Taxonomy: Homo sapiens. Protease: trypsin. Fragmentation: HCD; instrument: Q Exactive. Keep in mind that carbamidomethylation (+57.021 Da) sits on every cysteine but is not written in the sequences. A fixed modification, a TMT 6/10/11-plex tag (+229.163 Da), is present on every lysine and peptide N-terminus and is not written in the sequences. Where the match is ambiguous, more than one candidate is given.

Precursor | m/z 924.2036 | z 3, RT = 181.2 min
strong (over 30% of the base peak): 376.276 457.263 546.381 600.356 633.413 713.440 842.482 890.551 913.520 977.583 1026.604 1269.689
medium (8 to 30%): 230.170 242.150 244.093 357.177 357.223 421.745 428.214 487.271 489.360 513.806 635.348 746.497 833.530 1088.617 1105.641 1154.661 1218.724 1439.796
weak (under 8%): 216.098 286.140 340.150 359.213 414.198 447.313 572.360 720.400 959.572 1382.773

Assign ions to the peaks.
376.28: y1, 489.36: y2, 546.38: y3, 633.41: y4, 746.50: y5, 833.53: y6, 890.55: y7, 977.58: y8, 1105.64: y9, 1218.72: y10, 359.21: b1, 487.27: b2, 600.36: b3, 713.44: b4, 842.48: b5, 913.52: b6, 1026.60: b7, 1154.66: b8, 1269.69: b9, 1382.77: b10, 1439.80: b11, 959.57: y8-H2O, 1088.62: y9-NH3, 572.36: a3, 216.10: internal-QS, 242.15: internal-QL, 244.09: internal-QD, 286.14: internal-DLG, 357.18: internal-LQD, 414.20: internal-QDLG, 428.21: internal-ALQD, 230.17: intact tag

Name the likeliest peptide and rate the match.
EQLLEALQDLGLLQSGSISGLK
ID confidence: 0.99

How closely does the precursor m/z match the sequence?
The theoretical value, m/z 924.2037, yields a relative error of -0.1 ppm.

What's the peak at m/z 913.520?
Identity of m/z 913.520: b6 - the first 6 residues (EQLLEA), charge 1+.

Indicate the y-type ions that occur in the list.
y1, y2, y3, y4, y5, y6, y7, y8, y9 and y10.